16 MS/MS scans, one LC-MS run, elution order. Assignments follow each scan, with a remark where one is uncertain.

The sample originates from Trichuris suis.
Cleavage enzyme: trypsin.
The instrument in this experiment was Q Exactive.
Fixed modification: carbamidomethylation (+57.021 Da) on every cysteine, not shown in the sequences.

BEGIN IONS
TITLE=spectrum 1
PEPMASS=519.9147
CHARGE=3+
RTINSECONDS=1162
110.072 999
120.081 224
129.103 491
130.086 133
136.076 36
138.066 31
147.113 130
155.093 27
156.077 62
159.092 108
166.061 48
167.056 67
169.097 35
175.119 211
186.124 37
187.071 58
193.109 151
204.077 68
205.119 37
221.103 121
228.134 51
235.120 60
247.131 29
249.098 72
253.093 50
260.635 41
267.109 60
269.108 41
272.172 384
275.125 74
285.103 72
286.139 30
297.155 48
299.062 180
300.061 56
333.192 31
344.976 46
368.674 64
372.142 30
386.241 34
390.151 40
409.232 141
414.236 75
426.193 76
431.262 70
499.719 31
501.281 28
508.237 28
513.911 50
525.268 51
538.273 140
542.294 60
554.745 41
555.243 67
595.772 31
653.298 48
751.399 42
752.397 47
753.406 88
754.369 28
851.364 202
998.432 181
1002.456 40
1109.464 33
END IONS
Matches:
#1 KGEVQFDTDEHPR, almost certain, 99%
Modified residues: none
Chemical formula: C66H100N20O24
Share of listed intensity explained: 56%
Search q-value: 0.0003
Source protein: Acetyl-CoA C-acetyltransferase (M513_10372, A0A085NEL3)
Residues: 212-224
Organism: Trichuris suis
Interpreted peaks:
110.072  immonium H
272.172  y2
120.081  immonium F
175.119  y1
851.364  y7-H2O
998.432  y8-H2O
409.232  y3
538.273  y4
414.236  b4
249.098  internal EH-H2O
368.674  y6-H2O(2+)
235.120  internal HP
267.109  internal EH
542.294  b5
187.071  internal GE
228.134  internal VQ
525.268  b5-NH3
513.911  precursor-H2O(3+)
653.298  y5
297.155  b3-H2O
260.635  y4-H2O(2+)
1002.456  b9-H2O
205.119  y3(2+)
186.124  b2
169.097  b2-NH3
386.241  a4
499.719  y8-H2O(2+)
286.139  internal GEV

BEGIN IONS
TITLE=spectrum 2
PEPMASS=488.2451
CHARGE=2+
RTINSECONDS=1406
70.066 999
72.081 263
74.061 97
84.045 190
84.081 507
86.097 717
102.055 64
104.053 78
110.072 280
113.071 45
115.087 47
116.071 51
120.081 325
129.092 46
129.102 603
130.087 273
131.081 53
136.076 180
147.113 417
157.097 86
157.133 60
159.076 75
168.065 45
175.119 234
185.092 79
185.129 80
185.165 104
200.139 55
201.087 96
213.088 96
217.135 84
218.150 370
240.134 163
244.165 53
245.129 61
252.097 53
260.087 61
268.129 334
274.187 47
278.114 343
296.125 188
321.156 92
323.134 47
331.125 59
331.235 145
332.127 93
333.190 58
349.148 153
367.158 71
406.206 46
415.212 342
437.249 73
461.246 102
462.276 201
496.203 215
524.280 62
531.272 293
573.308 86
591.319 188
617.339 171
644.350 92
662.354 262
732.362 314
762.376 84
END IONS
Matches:
#1 (pyro)-QTTAEMLAK, almost certain, 99%
Modified residues: cyclisation to pyroglutamate on the N-terminus
Chemical formula: C41H70N10O15S
Share of listed intensity explained: 45%
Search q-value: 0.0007
Source protein: Acetyl-CoA C-acetyltransferase (M513_10372, A0A085NEL3)
Residues: 225-233
Organism: Trichuris suis
Interpreted peaks:
86.097  immonium L/I
129.102  y1-H2O
84.081  immonium K-NH3
147.113  y1
218.150  y2
130.087  y1-NH3
662.354  y6
496.203  b5-H2O
462.276  y4
84.045  a1
591.319  y5
296.125  b3-H2O
331.235  y3
74.061  immonium T
213.088  b2
332.127  internal AEM
644.350  y6-H2O
573.308  y5-H2O
185.092  a2
104.053  immonium M
367.158  b4-H2O
102.055  immonium E
200.139  y2-H2O

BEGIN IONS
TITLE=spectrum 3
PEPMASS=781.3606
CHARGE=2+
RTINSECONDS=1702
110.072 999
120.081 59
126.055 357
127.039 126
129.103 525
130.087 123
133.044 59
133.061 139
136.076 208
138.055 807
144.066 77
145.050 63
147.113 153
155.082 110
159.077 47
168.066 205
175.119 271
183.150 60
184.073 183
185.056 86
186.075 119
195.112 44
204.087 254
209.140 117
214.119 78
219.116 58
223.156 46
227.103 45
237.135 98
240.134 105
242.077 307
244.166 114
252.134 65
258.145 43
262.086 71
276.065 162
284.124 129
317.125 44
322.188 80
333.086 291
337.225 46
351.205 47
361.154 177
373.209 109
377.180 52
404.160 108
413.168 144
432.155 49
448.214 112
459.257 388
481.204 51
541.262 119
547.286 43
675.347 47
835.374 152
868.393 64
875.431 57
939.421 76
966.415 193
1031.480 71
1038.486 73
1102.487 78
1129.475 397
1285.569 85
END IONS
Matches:
#1 VNM(ox)VYAFM(ox)DPGASK, highly likely, 90%
Modified residues: oxidation on M3 and oxidation on M8
Chemical formula: C68H104N16O22S2
Share of listed intensity explained: 21%
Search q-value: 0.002
Source protein: Major sperm protein (M513_10779, A0A085MYI8)
Residues: 52-65
Organism: Trichuris suis
Interpreted peaks:
129.103  y1-H2O
459.257  y5
136.076  immonium Y
361.154  b3
147.113  y1
130.087  y1-NH3
214.119  b2
1102.487  y10
939.421  y9
1038.486  y10-CH4SO
868.393  y8
120.081  immonium F
875.431  y9-CH4SO

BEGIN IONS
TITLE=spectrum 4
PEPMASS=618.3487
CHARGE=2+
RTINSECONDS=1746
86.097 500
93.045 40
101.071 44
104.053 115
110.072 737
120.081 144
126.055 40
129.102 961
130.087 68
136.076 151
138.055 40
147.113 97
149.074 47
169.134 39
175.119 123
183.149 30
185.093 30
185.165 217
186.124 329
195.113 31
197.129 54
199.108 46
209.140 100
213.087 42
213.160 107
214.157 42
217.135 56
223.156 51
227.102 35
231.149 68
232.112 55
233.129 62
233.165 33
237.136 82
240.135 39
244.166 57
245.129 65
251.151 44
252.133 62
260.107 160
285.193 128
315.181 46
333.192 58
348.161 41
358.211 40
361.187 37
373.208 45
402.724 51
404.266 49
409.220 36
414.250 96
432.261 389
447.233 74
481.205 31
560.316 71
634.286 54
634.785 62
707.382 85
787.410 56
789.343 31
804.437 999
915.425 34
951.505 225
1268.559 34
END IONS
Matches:
#1 VGKFPFLANSR, almost certain, 99%
Modified residues: none
Chemical formula: C58H90N16O14
Share of listed intensity explained: 58%
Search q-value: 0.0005
Source protein: Dihydrolipoyl dehydrogenase (M513_06698, A0A085M5K5)
Residues: 409-419
Organism: Trichuris suis
Interpreted peaks:
804.437  y7
129.102  a2
86.097  immonium L/I
432.261  b4
186.124  internal GK
951.505  y8
120.081  immonium F
285.193  b3
175.119  y1
414.250  b4-H2O
707.382  y6
447.233  y4
560.316  y5
245.129  internal FP
333.192  internal GKF
787.410  y7-NH3
217.135  internal FP-CO
402.724  y7(2+)
404.266  a4
358.211  internal PFL

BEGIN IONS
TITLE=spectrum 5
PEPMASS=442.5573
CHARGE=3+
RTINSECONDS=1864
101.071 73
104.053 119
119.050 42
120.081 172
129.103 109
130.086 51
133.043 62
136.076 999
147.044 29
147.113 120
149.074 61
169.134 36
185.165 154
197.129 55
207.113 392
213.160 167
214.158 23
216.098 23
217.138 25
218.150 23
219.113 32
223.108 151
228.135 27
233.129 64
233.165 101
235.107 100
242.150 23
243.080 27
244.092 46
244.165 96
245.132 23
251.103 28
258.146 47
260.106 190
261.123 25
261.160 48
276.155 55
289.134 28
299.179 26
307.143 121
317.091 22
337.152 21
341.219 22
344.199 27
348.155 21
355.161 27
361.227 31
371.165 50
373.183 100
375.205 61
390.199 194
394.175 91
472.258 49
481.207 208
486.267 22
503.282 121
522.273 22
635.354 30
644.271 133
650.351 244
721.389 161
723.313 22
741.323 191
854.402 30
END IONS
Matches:
#1 VLMQLPYSSCK, almost certain, 99%
Modified residues: only the fixed ones
Chemical formula: C58H96N14O17S2
Share of listed intensity explained: 57%
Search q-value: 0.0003
Interpreted peaks:
136.076  immonium Y
481.207  y4
741.323  y6
260.106  internal MQ
213.160  b2
185.165  a2
223.108  internal YS-CO
644.271  y5
307.143  y2
147.113  y1
104.053  immonium M
129.103  y1-H2O
394.175  y3
101.071  immonium Q
233.129  internal PY-CO
133.043  immonium C(cam)
130.086  y1-NH3
371.165  y6(2+)
472.258  b4
854.402  y7
289.134  y2-H2O
251.103  internal YS
344.199  b3
261.123  internal PY
217.138  internal LM-CO
242.150  internal QL
245.132  internal LM
723.313  y6-H2O
348.155  internal PYS

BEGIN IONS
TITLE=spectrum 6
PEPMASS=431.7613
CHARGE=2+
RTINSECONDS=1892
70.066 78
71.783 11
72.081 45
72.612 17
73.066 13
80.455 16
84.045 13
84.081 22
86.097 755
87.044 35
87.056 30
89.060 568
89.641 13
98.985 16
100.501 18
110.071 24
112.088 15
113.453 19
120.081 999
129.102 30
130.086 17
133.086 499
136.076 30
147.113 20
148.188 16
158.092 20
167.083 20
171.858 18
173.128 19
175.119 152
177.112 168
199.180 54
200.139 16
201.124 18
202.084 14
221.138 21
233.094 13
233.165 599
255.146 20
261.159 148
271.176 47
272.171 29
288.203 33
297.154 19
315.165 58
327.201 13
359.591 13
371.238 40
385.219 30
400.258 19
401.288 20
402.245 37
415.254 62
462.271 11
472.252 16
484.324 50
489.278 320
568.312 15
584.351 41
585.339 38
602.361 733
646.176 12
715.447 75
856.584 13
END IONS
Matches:
#1 FLLSNLR, almost certain, 99%
Modified residues: none
Chemical formula: C40H67N11O10
Share of listed intensity explained: 66%
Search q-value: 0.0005
Interpreted peaks:
120.081  immonium F
86.097  immonium L/I
602.361  y5
233.165  a2
489.278  y4
175.119  y1
261.159  b2
715.447  y6
315.165  internal LSN
271.176  y2-NH3
584.351  y5-H2O
585.339  y5-NH3
402.245  y3
288.203  y2
87.056  immonium N
385.219  y3-NH3
158.092  y1-NH3
297.154  internal LSN-H2O
173.128  internal LS-CO
201.124  internal LS
472.252  y4-NH3
112.088  immonium R-NH3
202.084  internal SN

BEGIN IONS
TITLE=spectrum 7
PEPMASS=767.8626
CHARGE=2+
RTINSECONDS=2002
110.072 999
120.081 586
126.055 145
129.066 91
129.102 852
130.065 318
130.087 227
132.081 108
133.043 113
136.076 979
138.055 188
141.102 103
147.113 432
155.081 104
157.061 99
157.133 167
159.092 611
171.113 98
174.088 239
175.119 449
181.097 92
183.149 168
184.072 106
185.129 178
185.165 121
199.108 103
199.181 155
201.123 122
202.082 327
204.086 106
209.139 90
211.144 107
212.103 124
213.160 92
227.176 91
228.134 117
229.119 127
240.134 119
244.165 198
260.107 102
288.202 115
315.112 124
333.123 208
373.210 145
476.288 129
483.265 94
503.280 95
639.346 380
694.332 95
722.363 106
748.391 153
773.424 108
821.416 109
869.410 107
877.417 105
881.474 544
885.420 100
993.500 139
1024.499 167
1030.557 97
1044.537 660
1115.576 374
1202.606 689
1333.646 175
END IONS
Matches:
#1 NSMSAYLEYTSIR, almost certain, 99%
Modified residues: none
Chemical formula: C66H103N17O23S
Share of listed intensity explained: 38%
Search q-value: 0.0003
Interpreted peaks:
136.076  immonium Y
1202.606  y10
1044.537  y8
881.474  y7
175.119  y1
639.346  y5
1115.576  y9
202.082  b2
174.088  a2
333.123  b3
1333.646  y11
476.288  y4
315.112  b3-H2O
288.202  y2
184.072  b2-H2O

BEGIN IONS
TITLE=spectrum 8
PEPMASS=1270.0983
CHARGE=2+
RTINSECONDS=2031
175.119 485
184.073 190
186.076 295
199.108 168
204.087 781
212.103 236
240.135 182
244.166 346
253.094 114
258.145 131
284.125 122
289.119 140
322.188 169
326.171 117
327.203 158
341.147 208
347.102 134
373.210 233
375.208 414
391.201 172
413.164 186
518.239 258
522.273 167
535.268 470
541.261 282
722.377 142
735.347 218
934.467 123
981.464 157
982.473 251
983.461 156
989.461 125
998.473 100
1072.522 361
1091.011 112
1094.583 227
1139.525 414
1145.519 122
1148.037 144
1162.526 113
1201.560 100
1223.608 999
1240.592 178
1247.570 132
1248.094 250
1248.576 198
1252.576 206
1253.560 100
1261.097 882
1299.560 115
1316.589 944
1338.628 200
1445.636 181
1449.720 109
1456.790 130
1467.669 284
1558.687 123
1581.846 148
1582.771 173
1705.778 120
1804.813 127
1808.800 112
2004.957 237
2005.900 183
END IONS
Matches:
#1 FPNGVQASRDEDELFVAETGMAR, almost certain, 99%
Modified residues: none
Chemical formula: C108H167N31O38S
Share of listed intensity explained: 49%
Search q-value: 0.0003
Source protein: Strictosidine synthase conserved region domain-containing protein (M513_07435, A0A085NCC8)
Residues: 266-288
Organism: Trichuris suis
Interpreted peaks:
1223.608  y11
1316.589  b12
1261.097  precursor-H2O(2+)
175.119  y1
535.268  y5
1139.525  y21-NH3(2+)
1072.522  b10
1467.669  y13
518.239  y5-NH3
2004.957  b18
212.103  internal PN
1094.583  y10
735.347  y7
1338.628  y12
1445.636  b13
981.464  y9
1148.037  y21(2+)
1558.687  b14
1705.778  b15
1299.560  b12-NH3
1808.800  y16-NH3
1091.011  y20(2+)
1201.560  b11

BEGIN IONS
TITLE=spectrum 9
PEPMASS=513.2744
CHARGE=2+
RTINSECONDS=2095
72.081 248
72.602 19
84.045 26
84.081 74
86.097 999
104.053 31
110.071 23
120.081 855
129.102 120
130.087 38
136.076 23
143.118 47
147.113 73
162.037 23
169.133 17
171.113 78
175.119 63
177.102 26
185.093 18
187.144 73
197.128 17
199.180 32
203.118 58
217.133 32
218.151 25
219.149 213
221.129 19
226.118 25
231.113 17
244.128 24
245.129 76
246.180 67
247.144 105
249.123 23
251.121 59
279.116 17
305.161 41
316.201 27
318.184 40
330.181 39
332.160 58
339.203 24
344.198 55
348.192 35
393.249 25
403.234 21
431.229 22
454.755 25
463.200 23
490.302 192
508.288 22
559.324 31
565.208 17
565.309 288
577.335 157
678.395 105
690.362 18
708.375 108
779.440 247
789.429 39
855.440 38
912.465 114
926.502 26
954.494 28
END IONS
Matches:
#1 LGFMSPFVK, highly likely, 90%
Modified residues: none
Chemical formula: C50H76N10O11S
Share of listed intensity explained: 67%
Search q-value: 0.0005
Source protein: Lipoyl-binding domain-containing protein (M514_17629, A0A085NLD3)
Residues: 316-324
Organism: Trichuris suis
Interpreted peaks:
86.097  immonium L/I
120.081  immonium F
72.081  immonium V
490.302  y4
577.335  y5
129.102  y1-H2O
912.465  y8
708.375  y6
171.113  b2
245.129  internal PF
84.081  immonium K-NH3
147.113  y1
246.180  y2
251.121  internal FM-CO
332.160  internal SPF
344.198  internal PFV
143.118  a2
318.184  b3
855.440  y7
130.087  y1-NH3
217.133  internal PF-CO
104.053  immonium M
559.324  y5-H2O
393.249  y3
463.200  internal FMSP
431.229  internal SPFV
690.362  y6-H2O
185.093  internal SP
279.116  internal FM
Apparently also in the isolation window: VFTIGSVFR (2+, m/z 513.29): y1 175.119, b2 247.144, b3 348.192, y4 508.288, y5 565.309, y6 678.395, y7 779.440

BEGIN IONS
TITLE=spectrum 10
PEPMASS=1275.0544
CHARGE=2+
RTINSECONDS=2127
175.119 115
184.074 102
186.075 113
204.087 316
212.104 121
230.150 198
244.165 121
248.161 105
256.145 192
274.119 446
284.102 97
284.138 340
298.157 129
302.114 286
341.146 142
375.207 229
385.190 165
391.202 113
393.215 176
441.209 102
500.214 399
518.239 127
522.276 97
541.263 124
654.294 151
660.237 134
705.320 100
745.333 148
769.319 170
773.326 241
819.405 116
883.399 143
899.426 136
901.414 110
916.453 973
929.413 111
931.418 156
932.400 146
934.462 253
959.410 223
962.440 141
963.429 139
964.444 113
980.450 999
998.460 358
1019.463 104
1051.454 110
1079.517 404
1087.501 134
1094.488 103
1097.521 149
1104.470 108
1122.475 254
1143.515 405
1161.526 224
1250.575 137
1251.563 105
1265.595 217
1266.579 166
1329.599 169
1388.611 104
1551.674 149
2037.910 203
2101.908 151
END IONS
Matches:
#1 DWKPWTDCLWYPTQNM(ox)YTK, highly likely, 90%
Modified residues: oxidation on M16
Chemical formula: C118H161N27O33S2
Share of listed intensity explained: 45%
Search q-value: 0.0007
Interpreted peaks:
980.450  y8-H2O
274.119  a2
1143.515  y9-H2O
500.214  internal PWTD
998.460  y8
302.114  b2
934.462  y8-CH4SO
773.326  internal PWTDCL
1161.526  y9
230.150  y2-H2O
393.215  y3-H2O
1329.599  y10-H2O
385.190  internal PWT
654.294  y5-H2O
2101.908  y16-H2O
1097.521  y9-CH4SO
1551.674  b11
883.399  y7-H2O
929.413  b7
1051.454  y16-H2O(2+)
901.414  y7
248.161  y2
1388.611  b10
441.209  internal PTQN
284.102  b2-H2O

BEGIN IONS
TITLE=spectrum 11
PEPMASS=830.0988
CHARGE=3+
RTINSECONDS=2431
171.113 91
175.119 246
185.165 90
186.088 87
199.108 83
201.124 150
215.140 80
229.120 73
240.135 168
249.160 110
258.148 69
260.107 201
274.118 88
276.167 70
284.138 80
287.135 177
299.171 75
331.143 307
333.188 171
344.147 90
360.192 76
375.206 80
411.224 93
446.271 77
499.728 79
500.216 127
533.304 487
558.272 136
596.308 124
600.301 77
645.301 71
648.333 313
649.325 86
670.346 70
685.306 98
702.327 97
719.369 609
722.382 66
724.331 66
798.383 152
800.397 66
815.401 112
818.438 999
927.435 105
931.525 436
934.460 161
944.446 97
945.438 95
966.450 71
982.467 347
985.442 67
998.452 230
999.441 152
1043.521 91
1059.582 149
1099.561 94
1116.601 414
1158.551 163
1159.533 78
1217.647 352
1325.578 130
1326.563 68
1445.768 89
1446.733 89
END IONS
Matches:
#1 VCAINSGIEVDITGQIVADSIGTR, almost certain, 99%
Modified residues: only the fixed ones
Chemical formula: C104H178N30O38S
Share of listed intensity explained: 70%
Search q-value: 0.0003
Source protein: Uncharacterized protein (M513_01126, A0A085MKZ7)
Residues: 338-361
Organism: Trichuris suis
Interpreted peaks:
818.438  y8
719.369  y7
533.304  y5
931.525  y9
1116.601  y11
1217.647  y12
648.333  y6
331.143  b3
175.119  y1
260.107  b2
287.135  internal TGQ
333.188  y3
1158.551  b11
798.383  b8-NH3
201.124  internal SI
1059.582  y10
558.272  b5
815.401  b8
927.435  b9-NH3
685.306  b7-NH3
702.327  b7
944.446  b9
1099.561  y11-NH3
1043.521  b10
171.113  internal GI
344.147  internal EVD
1445.768  y14
186.088  internal GQ
215.140  internal IT
446.271  y4
360.192  y7(2+)
299.171  internal AIN
229.120  internal EV
645.301  b6
276.167  y2
258.148  y5-H2O(2+)

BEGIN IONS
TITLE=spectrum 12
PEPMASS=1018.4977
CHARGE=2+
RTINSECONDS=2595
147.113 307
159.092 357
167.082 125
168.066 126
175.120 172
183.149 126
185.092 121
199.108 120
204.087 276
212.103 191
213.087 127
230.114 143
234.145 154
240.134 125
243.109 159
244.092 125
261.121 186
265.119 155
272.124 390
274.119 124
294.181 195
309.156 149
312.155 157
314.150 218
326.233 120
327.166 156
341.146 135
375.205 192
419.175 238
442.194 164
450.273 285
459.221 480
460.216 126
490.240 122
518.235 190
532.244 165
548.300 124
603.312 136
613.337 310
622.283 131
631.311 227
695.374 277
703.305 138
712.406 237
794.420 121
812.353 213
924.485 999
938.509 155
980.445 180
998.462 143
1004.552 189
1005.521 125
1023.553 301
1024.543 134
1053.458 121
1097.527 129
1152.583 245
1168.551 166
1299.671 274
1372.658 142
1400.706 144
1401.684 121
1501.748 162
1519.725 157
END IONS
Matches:
#1 DGVYTTTFQVPDVYGVFK, highly likely, 90%
Modified residues: none
Chemical formula: C96H138N20O29
Share of listed intensity explained: 32%
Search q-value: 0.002
Interpreted peaks:
924.485  y8
272.124  b3
613.337  y5
147.113  y1
1023.553  y9
450.273  y4
695.374  y6-NH3
712.406  y6
631.311  internal PDVYGV
294.181  y2
375.205  internal FQV
532.244  internal PDVYG
312.155  internal VPD

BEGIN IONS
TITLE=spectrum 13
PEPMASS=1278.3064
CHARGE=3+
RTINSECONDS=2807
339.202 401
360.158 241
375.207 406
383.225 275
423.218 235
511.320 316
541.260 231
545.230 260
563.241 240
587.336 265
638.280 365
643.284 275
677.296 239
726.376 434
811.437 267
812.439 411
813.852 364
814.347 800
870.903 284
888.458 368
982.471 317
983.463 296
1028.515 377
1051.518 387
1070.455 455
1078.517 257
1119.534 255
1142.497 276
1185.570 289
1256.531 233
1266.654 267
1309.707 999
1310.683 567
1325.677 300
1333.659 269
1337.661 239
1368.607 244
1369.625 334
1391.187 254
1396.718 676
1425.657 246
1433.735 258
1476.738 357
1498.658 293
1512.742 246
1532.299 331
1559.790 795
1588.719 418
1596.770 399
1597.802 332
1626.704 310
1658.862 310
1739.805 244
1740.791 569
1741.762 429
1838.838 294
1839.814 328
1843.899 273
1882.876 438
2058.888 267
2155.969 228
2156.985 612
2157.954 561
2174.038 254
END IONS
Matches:
#1 NTIETALAEALKDPEPPLDLLYCDVYAETPMAIR, about even, 60%
Interpreted peaks:
726.376  b7-NH3
1588.719  y13
1051.518  y9
888.458  y8
1333.659  b24-NH3(2+)
587.336  y5
1425.657  y12
541.260  b5-H2O

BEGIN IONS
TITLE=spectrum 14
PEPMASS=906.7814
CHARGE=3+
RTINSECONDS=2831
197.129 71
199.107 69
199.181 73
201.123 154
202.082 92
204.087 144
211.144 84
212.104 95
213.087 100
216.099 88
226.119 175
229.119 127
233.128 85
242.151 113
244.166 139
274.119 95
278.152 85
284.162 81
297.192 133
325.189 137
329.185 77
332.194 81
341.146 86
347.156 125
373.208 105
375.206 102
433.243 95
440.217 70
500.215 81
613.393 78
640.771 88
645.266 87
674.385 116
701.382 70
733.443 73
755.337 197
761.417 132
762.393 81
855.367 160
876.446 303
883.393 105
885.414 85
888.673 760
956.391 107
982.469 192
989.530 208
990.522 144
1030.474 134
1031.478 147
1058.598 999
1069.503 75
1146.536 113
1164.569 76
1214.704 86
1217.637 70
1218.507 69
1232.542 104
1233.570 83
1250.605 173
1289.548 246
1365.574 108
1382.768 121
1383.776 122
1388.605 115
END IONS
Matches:
#1 DLGVHTEMFSDGVLDLIDSGALTNAK, almost certain, 99%
Modified residues: none
Chemical formula: C117H188N30O42S
Share of listed intensity explained: 27%
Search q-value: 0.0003
Source protein: Uncharacterized protein (M513_01126, A0A085MKZ7)
Residues: 264-289
Organism: Trichuris suis
Interpreted peaks:
876.446  y9
1289.548  b12
989.530  y10
201.123  a2
1031.478  b9 M+1
1030.474  b9
761.417  y8
229.119  b2
674.385  y7
1388.605  b13
242.151  internal GAL
883.393  b8
1232.542  b11
433.243  y4
216.099  internal SGA
332.194  y3
329.185  y7-NH3(2+)
1217.637  y12

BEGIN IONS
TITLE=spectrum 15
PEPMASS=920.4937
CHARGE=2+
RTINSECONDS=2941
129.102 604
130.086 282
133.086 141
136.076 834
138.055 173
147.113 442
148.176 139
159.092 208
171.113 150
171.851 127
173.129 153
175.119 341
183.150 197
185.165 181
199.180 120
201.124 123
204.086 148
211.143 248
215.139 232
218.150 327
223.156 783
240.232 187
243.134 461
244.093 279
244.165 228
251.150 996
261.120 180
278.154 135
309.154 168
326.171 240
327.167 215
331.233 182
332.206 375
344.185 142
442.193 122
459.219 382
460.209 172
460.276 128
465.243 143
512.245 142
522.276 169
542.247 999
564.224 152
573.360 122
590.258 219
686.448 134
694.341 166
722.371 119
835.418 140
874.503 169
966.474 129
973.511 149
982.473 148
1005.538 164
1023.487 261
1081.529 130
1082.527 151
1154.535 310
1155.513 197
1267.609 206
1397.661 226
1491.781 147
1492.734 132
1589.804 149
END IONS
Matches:
#1 HLVDQELMGMLIELAK, almost certain, 99%
Modified residues: none
Chemical formula: C81H138N20O24S2
Share of listed intensity explained: 41%
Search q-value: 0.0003
Source protein: Glucose-6-phosphate isomerase (M513_06373, A0A085M671)
Residues: 209-224
Organism: Trichuris suis
Interpreted peaks:
251.150  b2
223.156  a2
129.102  y1-H2O
147.113  y1
332.206  b3-H2O
218.150  y2
1154.535  b10
130.086  y1-NH3
1023.487  b9
1267.609  b11
331.233  y3
874.503  y8
1005.538  y9
1589.804  y14
465.243  b4
512.245  b9(2+)
835.418  b7
686.448  y6
1492.734  b13-NH3
966.474  b8
460.276  y4
201.124  y2-NH3
573.360  y5

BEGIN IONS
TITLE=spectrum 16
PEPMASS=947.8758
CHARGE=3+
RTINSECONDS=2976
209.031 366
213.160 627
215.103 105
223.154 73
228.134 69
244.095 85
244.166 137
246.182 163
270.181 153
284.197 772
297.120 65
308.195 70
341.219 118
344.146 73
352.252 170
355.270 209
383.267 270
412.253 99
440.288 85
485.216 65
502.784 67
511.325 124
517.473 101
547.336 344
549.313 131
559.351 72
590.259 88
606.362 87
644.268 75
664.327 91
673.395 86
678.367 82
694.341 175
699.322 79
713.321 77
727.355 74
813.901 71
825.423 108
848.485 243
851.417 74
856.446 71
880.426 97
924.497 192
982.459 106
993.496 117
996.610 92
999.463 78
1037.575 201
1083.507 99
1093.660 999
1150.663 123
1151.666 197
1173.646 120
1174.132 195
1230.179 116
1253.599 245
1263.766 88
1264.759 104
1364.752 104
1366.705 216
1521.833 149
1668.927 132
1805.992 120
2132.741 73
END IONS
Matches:
#1 IVAVIGAVVDVHFEEGLPPILNALEVK, almost certain, 99%
Modified residues: none
Chemical formula: C133H217N31O37
Share of listed intensity explained: 51%
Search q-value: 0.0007
Interpreted peaks:
1093.660  y10
284.197  b3
213.160  b2
547.336  y10(2+)
383.267  b4
355.270  a4
246.182  y2
270.181  internal VAV
1521.833  y14
1668.927  y15
1805.992  y16
1173.646  y22(2+)
341.219  internal ILN
1230.179  y23(2+)
215.103  internal VD
1364.752  y26(2+)
1264.759  y12 M+1
996.610  y9
1263.766  y12
606.362  internal PPILNA
673.395  y6
559.351  y5
308.195  internal LPP
228.134  internal LN